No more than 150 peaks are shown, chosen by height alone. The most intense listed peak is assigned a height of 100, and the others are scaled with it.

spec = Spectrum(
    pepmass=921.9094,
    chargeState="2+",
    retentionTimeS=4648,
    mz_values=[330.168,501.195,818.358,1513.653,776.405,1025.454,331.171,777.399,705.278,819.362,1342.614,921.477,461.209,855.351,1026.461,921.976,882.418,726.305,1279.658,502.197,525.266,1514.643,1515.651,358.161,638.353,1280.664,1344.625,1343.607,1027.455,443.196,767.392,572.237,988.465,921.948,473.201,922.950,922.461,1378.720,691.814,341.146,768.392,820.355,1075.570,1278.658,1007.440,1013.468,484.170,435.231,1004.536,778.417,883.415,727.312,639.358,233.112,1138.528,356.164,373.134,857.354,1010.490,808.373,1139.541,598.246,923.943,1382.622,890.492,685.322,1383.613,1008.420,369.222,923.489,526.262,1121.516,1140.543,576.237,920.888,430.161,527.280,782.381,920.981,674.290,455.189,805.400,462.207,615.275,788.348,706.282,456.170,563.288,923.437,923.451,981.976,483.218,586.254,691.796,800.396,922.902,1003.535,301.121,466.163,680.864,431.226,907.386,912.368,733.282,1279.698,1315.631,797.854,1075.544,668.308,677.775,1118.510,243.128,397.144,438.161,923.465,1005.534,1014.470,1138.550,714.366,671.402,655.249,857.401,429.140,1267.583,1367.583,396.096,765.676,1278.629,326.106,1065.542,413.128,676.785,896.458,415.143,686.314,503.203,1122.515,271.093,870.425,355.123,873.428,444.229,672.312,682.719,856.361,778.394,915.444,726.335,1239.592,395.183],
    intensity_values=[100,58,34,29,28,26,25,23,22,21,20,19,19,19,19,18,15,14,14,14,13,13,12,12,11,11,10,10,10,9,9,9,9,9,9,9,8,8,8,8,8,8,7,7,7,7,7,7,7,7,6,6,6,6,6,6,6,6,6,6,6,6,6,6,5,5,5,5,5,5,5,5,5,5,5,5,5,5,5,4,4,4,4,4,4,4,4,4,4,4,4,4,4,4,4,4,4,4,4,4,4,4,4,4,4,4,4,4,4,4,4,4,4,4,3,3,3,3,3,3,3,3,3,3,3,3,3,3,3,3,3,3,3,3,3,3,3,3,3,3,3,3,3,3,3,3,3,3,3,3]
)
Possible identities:
1. NEEGAPQEGILEDMPVD: secure, 99%
Modifications: none
Elemental formula: C76H119N19O32S
Monoisotopic mass: 1841.7989 Da
Cleavages seen: 13 of 16
Taxon: Homo sapiens
Measured neutral mass: 1841.804 Da
Termini: one end was not made by the enzyme
Residues whose order the peaks leave open: N1-E3, V16-D17
Peaks accounted for:
  233.112 y2 +VD
  330.168 y3 +P
  461.209 y4 +M
  576.237 y5 +D
  705.278 y6 +E
  818.358 y7 +L
  988.465 y9 +GI
  1342.614 y12 +PQE
  373.134 b3 +NEE
  430.161 b4 +G
  501.195 b5 +A
  598.246 b6 +P
  726.305 b7 +Q
  855.351 b8 +E
  912.368 b9 +G
  1025.454 b10 +I
  1138.528 b11 +L
  1267.583 b12 +E
  1382.622 b13 +D
  1513.653 b14 +M
  443.196 y4-18
  355.123 b3-18
  413.128 b4-17
  484.170 b5-17
  1007.440 b10-18
  1008.420 b10-17
  1121.516 b11-17
  473.201 a5
  1239.592 a12
  358.161 int. LED
  525.266 int. PQEGI
  638.353 int. PQEGIL
  331.171 y3 13C
  502.197 b5 13C
  503.203 b5 13C2
  639.358 int. PQEGIL 13C
  706.282 y6 13C
  727.312 b7 13C
  819.362 y7 13C
  856.361 b8 13C
  1026.461 b10 13C
  1122.515 b11-17 13C
  1139.541 b11 13C
  1140.543 b11 13C2
  1343.607 y12 13C
  1383.613 b13 13C
  1514.643 b14 13C
  1515.651 b14 13C2

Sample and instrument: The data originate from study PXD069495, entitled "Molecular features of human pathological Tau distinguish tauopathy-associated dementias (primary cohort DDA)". Species: Homo sapiens. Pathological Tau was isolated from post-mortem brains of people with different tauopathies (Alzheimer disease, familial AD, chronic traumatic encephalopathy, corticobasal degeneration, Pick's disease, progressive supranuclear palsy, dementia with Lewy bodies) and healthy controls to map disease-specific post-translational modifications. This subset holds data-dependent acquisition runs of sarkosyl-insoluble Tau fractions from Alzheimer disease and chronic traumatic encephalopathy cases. Sample details: material: cerebral cortex; clinical group: Alzheimer disease; extract: sarkosyl-insoluble fraction. The sample was digested using trypsin. What were the spectra measured on? timsTOF Pro.